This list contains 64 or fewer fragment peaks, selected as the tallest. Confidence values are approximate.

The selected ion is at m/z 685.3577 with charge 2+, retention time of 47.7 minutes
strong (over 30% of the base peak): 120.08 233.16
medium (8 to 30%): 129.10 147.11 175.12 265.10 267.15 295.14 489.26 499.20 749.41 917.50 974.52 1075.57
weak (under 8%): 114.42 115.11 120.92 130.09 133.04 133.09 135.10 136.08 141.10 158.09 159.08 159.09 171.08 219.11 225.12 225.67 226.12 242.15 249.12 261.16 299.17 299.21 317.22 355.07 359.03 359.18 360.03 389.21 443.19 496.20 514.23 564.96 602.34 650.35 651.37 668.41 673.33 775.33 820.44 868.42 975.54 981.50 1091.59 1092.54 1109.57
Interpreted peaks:
175.12 → y(1) +R
489.26 → y(4) +AWG
602.34 → y(5) +L
749.41 → y(6) +F
820.44 → y(7) +A
917.50 → y(8) +P
974.52 → y(9) +G
1075.57 → y(10) +T
295.14 → b(2) +FF
158.09 → y(1)-NH3
267.15 → a(2)
159.08 → int(TG)
219.11 → int(AF)
226.12 → int(GPA)
233.16 → int(FL-CO)
249.12 → int(FT)
261.16 → int(FL)
120.08 → imm. F
159.09 → imm. W
Peptide candidates: {"FFTGPAFLAWGR": "high"}
Modified residues: none | Monoisotopic mass: 1368.6979 Da | Mass error: +2.2 ppm | Cleavages seen: 8 of 11

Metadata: The sample derives from Homo sapiens. Sample details: material: urine; clinical group: healthy; extract: protein fraction (ultrafiltration retentate, digested); fraction: fraction 6; method: LC-MS/MS, Q Exactive. The method of fragmentation was HCD.